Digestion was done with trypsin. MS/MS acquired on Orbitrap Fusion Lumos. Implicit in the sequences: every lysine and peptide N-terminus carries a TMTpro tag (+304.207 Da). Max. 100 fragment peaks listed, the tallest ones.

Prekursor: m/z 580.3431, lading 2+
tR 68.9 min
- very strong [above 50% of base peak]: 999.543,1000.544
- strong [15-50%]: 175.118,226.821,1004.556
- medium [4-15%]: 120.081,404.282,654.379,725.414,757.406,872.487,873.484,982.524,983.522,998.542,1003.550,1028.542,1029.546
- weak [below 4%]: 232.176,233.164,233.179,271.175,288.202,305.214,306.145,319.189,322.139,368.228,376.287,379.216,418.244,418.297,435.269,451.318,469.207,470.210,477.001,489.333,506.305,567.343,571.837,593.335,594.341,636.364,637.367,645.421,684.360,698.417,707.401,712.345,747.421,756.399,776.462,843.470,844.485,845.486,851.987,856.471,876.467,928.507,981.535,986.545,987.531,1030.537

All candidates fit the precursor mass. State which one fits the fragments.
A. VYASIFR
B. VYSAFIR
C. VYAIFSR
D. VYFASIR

B fits best.

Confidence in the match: 99%
Ion assignments: 175.118 y1, 288.202 y2, 435.269 y3, 506.305 y4, 593.335 y5, 756.399 y6, 404.282 b1, 567.343 b2, 654.379 b3, 725.414 b4, 872.487 b5, 271.175 y2-NH3, 418.244 y3-NH3, 636.364 b3-H2O, 707.401 b4-H2O, 376.287 a1, 844.485 a5, 120.081 imm(F), 305.214 cleaved tag